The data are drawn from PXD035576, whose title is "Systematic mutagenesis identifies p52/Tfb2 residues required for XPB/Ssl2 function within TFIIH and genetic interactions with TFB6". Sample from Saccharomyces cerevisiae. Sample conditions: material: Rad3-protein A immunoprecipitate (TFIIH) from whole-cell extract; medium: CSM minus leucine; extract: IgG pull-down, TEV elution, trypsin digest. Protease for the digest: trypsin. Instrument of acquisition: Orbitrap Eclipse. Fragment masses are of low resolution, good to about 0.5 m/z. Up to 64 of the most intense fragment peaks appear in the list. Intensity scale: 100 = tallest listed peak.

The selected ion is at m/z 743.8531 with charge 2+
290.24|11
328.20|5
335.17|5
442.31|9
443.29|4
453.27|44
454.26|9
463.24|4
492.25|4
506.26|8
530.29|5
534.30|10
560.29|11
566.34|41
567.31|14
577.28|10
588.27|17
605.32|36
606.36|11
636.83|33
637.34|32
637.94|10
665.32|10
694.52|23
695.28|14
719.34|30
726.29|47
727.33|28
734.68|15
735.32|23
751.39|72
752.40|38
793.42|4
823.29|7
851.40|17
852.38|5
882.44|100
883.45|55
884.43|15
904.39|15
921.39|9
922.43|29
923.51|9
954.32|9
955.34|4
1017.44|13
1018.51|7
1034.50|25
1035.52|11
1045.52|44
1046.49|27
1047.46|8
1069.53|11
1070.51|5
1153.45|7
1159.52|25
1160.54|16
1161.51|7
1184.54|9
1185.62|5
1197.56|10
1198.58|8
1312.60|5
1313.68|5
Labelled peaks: 290.24: y2, 453.27: y3, 566.34: y4, 751.39: y6, 882.44: y7, 1045.52: y8, 1159.52: y9, 636.83: y10++, 328.20: b3, 442.31: b4, 605.32: b5, 793.42: b7, 921.39: b8, 1034.50: b9, 1197.56: b10, 1312.60: b11, 588.27: b5-NH3, 719.34: b6-NH3, 904.39: b8-NH3, 1017.44: b9-NH3, 577.28: a5, 694.52: y5 or y11++, 734.68: prec-H2O++, 454.26: y3 13C, 567.31: y4 13C, 606.36: b5 13C, 752.40: y6 13C, 883.45: y7 13C, 1018.51: b9-NH3 13C, 1035.52: b9 13C, 1046.49: y8 13C, 1160.54: y9 13C, 1198.58: b10 13C, 1313.68: b11 13C
Possible sequences: {"VDLNYMGQIYDR": "99%"}
Elemental formula: C65H99N17O21S
Mass error: -0.4 ppm
Share of listed intensity explained: 69%
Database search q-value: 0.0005
Measured neutral mass: 1485.692 Da